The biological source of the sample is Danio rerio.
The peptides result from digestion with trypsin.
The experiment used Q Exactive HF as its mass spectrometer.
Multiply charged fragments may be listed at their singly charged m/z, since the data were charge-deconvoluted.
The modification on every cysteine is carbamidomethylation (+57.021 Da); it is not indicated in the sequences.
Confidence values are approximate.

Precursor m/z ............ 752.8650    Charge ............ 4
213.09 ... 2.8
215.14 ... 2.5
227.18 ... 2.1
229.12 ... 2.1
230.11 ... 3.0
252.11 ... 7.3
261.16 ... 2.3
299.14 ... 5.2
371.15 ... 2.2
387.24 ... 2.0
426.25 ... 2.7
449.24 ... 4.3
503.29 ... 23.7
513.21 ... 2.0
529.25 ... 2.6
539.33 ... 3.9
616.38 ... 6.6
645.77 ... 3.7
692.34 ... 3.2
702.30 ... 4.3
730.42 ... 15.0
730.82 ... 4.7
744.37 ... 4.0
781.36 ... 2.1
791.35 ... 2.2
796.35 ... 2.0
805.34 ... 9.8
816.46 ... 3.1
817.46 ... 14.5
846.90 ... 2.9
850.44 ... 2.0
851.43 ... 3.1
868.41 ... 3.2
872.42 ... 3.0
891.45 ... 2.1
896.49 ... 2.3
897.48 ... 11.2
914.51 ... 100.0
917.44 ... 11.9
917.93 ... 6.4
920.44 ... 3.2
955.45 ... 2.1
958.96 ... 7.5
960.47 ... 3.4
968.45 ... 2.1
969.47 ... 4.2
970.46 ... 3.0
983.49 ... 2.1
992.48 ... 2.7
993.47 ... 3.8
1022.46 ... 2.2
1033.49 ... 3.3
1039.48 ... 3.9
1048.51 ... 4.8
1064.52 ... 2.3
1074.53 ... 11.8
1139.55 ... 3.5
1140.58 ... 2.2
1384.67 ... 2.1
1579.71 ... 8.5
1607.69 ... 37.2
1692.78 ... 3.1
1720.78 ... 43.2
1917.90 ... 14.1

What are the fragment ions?
914.51  y9
1720.78  b14
1607.69  b13
503.29  y5
730.42  y7
817.46  y8
1917.90  b16-NH3
917.44  b15++
1074.53  y10
897.48  y9-NH3
1579.71  a13
958.96  b16-H2O++
252.11  b2
616.38  y6
299.14  internal PSN
730.82  b12++
702.30  b11++
449.24  y9-NH3++
1039.48  b17-NH3++
645.77  b10++
1692.78  a14
529.25  y10-NH3++
215.14  internal LT
896.49  y9-H2O
371.15  b3-H2O
227.18  internal IL

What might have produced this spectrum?
1. HNHGFMWNEHLGFILTCPSNLGTGLR (99%)